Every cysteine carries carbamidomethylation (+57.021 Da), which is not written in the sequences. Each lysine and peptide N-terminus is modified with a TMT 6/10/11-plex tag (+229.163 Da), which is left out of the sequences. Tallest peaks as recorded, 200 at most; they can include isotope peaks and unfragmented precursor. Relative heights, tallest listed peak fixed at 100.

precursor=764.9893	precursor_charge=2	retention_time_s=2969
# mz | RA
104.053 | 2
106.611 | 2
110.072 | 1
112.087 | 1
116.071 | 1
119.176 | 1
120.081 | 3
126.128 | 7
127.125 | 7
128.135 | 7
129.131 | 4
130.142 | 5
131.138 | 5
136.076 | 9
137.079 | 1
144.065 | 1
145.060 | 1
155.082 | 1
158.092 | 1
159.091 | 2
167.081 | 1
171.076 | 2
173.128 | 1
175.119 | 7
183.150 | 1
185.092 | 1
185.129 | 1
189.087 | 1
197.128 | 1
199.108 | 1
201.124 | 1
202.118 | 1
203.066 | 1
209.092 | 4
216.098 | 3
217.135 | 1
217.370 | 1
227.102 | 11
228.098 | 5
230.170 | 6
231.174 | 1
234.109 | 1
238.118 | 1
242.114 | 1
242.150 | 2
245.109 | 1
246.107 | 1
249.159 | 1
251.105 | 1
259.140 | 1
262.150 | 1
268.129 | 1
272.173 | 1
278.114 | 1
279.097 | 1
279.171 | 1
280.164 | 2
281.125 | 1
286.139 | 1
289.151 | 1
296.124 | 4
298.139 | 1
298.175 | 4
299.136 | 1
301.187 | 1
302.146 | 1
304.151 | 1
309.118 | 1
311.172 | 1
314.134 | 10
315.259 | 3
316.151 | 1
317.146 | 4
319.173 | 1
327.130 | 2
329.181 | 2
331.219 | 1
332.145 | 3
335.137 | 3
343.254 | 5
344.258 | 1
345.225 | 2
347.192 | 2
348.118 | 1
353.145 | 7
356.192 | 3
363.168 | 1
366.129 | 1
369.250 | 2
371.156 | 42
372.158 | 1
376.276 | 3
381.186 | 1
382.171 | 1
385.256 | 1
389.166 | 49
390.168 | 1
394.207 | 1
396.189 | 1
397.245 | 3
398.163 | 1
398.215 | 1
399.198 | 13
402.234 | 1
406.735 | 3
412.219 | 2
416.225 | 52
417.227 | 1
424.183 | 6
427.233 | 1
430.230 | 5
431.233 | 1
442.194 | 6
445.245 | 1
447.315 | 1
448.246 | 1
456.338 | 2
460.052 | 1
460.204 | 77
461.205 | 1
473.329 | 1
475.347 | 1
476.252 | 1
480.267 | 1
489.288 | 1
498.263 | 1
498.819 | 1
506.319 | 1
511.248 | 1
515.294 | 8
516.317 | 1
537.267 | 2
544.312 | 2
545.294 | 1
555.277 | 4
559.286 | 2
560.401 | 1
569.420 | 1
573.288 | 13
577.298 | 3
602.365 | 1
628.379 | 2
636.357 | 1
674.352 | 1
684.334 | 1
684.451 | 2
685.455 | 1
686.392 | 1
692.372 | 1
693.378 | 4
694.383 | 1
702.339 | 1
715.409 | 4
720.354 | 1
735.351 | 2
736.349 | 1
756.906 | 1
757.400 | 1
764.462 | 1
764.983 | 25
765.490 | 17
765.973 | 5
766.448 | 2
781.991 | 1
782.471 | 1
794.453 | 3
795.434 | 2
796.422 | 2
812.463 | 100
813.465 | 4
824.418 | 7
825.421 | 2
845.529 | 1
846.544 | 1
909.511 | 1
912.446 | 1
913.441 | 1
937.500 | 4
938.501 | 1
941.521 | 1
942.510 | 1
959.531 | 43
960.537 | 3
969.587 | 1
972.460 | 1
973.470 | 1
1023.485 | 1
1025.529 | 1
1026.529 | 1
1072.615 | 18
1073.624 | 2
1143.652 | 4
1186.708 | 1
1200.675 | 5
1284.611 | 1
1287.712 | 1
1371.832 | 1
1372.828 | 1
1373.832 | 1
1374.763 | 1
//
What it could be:
  IIIDGIDIAK, about even
Observed mass: 1527.964 Da
Fragment annotation: 126.128 reporter ion; 127.125 reporter ion; 128.135 reporter ion; 129.131 reporter ion; 130.142 reporter ion; 131.138 reporter ion; 230.170 intact tag; 231.174 intact tag+i; 315.259 a1; 343.254 b1; 344.258 b1+i; 376.276 y1; 447.315 y2; 456.338 b2; 560.401 y3; 569.420 b3; 684.451 b4; 685.455 b4+i; 845.529 y6; 969.587 b7

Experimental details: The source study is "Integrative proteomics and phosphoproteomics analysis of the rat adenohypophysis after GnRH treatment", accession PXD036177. Organism(s): Rattus norvegicus. The sample: material: adenohypophysis; multiplexed conditions: negative control and GnRH (gonadorelin) treated. Proteolysis was carried out with trypsin. The instrument was Q Exactive HF, and the fragmentation method was HCD.